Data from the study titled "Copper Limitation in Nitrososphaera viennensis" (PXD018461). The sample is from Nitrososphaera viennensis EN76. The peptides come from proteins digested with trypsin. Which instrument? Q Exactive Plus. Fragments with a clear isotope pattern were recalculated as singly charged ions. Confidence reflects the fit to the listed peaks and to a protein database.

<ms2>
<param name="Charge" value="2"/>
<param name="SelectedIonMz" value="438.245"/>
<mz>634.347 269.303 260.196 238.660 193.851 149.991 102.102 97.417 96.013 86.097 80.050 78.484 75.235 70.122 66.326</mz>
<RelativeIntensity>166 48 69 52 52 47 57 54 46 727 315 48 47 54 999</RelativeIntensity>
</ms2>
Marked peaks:
| m/z | ion |
|---|---|
| 86.097 | immonium L/I |
| 260.196 | y2+ |
| 634.347 | y6+ |
Top hit: AGLTGTDLK
Probability correct: 0.90
Protein match: A-type ATP synthase subunit B (atpB, A0A060HSU8)
Protein positions: 397-405
Neutral mass: 874.475 Da